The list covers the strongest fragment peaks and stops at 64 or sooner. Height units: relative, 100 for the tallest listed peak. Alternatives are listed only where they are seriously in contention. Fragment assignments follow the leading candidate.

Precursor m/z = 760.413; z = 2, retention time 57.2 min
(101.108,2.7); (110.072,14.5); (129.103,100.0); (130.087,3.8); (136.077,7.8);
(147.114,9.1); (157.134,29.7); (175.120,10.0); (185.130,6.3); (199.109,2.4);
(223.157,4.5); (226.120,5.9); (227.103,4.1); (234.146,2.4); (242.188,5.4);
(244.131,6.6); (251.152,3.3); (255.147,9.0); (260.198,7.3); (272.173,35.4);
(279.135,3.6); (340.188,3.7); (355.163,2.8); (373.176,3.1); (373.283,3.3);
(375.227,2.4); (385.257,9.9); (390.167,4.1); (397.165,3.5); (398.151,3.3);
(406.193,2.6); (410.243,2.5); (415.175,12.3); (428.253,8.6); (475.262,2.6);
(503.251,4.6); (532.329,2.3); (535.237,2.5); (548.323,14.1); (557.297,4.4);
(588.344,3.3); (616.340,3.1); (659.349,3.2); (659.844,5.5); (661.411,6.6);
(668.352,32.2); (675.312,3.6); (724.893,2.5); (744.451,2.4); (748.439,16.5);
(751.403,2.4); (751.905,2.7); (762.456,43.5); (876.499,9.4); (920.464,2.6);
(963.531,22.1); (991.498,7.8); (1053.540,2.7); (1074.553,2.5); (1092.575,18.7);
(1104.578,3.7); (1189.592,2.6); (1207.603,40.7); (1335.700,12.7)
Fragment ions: 1207.603 -> y10, 272.173 -> y2, 668.352 -> y11^2, 157.134 -> a2, 963.531 -> y8, 1092.575 -> y9, 748.439 -> y6, 548.323 -> y4, 1335.700 -> y11, 175.120 -> y1, 385.257 -> y3, 876.499 -> y7, 255.147 -> y2-NH3, 428.253 -> b4, 136.077 -> Imm-Y, 661.411 -> y5, 244.131 -> int. KD, 185.130 -> b2, 659.844 -> y11-NH3^2, 242.188 -> int. IK, 557.297 -> b5, 659.349 -> y11-H2O^2, 373.176 -> int. KDE, 355.163 -> int. KDE-H2O, 101.108 -> Imm-K, 751.905 -> parent-NH3^2, 1189.592 -> y10-H2O, 410.243 -> b4-H2O, 724.893 -> y12^2, 751.403 -> parent-H2O^2
Likeliest peptide: AIKDESQSIYIPR, probability 99%
Modifications: none
Bonds covered: 12 of 12
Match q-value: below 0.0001
Protein's organism: Candida albicans
Observed mass: 1518.811 Da
Residues the ladder does not order: none

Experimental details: Taxonomy: Candida albicans. Experimental condition: material: isolated mitochondria; extract: FASP trypsin digest. Protease: trypsin. Instrument used: LTQ Orbitrap Elite. Fragmentation used: HCD.